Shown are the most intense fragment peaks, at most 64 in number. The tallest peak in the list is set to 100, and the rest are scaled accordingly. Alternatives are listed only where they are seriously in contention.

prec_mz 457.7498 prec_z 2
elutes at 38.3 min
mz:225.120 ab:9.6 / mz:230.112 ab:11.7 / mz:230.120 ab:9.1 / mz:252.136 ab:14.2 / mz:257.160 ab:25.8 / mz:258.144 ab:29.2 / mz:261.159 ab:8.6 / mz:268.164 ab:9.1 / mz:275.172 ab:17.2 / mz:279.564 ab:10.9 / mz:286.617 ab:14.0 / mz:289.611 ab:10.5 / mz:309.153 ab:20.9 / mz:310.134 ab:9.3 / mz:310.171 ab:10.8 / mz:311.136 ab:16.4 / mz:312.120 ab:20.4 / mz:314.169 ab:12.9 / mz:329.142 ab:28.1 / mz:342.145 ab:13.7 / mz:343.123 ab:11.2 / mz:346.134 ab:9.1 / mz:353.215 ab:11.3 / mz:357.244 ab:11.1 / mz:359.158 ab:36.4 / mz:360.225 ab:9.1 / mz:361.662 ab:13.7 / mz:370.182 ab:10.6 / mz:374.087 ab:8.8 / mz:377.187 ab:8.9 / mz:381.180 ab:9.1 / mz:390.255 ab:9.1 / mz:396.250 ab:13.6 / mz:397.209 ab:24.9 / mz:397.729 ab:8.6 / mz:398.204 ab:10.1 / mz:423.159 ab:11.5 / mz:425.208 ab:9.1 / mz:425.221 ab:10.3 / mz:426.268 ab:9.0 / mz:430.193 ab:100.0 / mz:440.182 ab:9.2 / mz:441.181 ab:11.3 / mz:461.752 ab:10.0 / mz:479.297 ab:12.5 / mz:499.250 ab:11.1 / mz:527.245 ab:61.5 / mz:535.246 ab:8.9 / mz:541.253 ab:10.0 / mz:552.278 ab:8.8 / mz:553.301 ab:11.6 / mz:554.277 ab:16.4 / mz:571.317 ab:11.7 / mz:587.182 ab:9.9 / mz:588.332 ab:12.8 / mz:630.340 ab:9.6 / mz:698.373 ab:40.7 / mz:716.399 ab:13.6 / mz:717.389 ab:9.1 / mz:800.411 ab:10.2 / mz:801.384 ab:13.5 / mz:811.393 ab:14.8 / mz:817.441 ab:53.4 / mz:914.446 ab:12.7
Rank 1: PTQEAIQK (98%)
Chemical formula: C39H67N11O14
Precursor error: -2.0 ppm
Intensity explained: 45%
Cleavages seen: 5 of 7
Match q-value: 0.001
Source protein: Isocitrate lyase (aceA, P0A9G6)
Location: 205-212
Species: Escherichia coli
Precursor neutral mass: 913.485 Da
Cleavage: one end was not made by the enzyme
Assignments:
- 275.172: y2
- 588.332: y5
- 716.399: y6
- 817.441: y7
- 527.245: b5
- 257.160: y2-18
- 258.144: y2-17
- 571.317: y5-17
- 698.373: y6-18
- 800.411: y7-17
- 309.153: b3-18
- 310.134: b3-17
- 499.250: a5
- 314.169: internal-EAI
- 359.158: internal-TQE
- 430.193: internal-TQEA

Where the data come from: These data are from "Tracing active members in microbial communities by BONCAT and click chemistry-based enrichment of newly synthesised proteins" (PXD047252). Species in the dataset: Saccharomyces cerevisiae and Escherichia coli str. K-12 substr. W3110. Proteolysis: trypsin. What were the spectra measured on? Bruker Daltonics timsTOF series.